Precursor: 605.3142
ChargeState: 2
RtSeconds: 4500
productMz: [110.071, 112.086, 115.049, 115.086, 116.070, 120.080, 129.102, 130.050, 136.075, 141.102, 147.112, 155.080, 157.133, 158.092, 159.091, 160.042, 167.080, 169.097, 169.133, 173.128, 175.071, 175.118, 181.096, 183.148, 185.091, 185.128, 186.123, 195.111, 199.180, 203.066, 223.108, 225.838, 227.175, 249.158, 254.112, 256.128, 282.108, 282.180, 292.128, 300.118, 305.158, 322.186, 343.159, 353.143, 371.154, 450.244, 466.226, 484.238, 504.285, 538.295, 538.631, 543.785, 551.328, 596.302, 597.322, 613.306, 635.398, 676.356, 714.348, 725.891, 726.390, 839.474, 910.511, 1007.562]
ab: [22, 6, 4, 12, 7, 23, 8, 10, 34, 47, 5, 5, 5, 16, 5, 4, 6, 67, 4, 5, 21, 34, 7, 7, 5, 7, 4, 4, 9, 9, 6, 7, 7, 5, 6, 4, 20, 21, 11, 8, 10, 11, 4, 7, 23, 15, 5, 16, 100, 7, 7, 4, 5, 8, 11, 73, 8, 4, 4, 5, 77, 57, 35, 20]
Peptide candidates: {"DSPALLYQFR": "99%"}
Modified residues: none
Formula: C56H84N14O16
Monoisotopic mass: 1208.6190 Da
Precursor mass error: -4.2 ppm
Bond coverage: 8 of 9
Species: Homo sapiens
Observed mass: 1208.614 Da
Order not shown by the fragments: D1-S2
Fragment matches: 112.086 -> immonium R-NH3 | 120.080 -> immonium F | 136.075 -> immonium Y | 141.102 -> internal-PA-CO | 157.133 -> internal-AL-CO | 158.092 -> y(1)-NH3 | 167.080 -> internal-SP-H2O | 169.097 -> internal-PA | 175.071 -> a(2) | 175.118 -> y(1) | 185.091 -> internal-SP | 185.128 -> internal-AL | 199.180 -> internal-LL-CO | 203.066 -> b(2) | 227.175 -> internal-LL | 256.128 -> internal-SPA | 282.108 -> b(3)-H2O | 282.180 -> internal-PAL | 292.128 -> internal-YQ | 300.118 -> b(3) | 305.158 -> y(2)-NH3 | 322.186 -> y(2) | 343.159 -> a(4) | 353.143 -> b(4)-H2O | 371.154 -> b(4) | 450.244 -> y(3) | 466.226 -> b(5)-H2O | 484.238 -> b(5) | 504.285 -> y(8)²⁺ | 597.322 -> b(6) | 613.306 -> y(4) | 726.390 -> y(5) | 839.474 -> y(6) | 910.511 -> y(7) | 1007.562 -> y(8)

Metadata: The sample analysed here came from Homo sapiens. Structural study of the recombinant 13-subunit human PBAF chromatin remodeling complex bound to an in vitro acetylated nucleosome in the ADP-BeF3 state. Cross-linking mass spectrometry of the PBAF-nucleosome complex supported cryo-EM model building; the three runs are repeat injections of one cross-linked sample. Recorded for this sample: strain: Expi293F; material: purified recombinant PBAF complex bound to acetylated nucleosome; treatment: DSS cross-linking with ADP-BeF3. Protein digestion was performed with trypsin. Peptides were fragmented with HCD and the spectra were recorded on Q Exactive.